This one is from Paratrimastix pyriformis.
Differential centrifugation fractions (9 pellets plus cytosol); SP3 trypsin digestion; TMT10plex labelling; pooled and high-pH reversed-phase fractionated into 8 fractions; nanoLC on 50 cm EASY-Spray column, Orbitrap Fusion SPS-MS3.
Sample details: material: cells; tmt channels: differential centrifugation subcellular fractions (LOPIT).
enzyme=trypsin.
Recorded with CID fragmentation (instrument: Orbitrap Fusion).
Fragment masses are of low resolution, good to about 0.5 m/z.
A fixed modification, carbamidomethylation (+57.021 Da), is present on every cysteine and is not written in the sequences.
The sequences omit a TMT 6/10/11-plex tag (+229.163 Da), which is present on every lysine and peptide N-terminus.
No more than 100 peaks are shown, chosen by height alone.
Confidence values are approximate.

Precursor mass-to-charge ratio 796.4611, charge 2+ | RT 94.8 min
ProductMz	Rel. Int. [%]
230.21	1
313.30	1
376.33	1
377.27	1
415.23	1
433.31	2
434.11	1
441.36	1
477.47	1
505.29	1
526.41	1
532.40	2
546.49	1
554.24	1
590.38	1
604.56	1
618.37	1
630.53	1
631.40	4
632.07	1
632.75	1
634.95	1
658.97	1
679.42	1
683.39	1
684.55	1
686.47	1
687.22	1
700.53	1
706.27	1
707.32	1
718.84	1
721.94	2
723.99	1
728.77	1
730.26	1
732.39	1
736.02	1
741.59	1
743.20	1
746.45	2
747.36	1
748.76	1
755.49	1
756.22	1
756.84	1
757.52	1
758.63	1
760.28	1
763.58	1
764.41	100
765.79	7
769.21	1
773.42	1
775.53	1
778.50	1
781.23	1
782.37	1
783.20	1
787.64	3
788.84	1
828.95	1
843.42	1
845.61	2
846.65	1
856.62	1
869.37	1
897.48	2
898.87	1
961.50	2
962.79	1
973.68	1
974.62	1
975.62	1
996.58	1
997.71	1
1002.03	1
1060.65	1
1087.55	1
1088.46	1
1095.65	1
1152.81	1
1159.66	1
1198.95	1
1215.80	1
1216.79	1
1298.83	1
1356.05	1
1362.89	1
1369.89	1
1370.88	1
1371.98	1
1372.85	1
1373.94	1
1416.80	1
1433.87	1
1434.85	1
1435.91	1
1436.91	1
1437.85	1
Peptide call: M[Oxidation]QIEVDVVGK (confidence 0.90)
Monoisotopic mass: 1590.9057 Da
Explained intensity: 7%
Cleavages seen: 2 of 9
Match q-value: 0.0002
Protein's organism: Paratrimastix pyriformis
Residues the ladder does not order: M1-D6, G9-K10
Explained peaks: 433.31 y(2), 434.11 y(2) 13C, 631.40 y(4), 787.64 prec-H2O 2+, 961.50 b(6)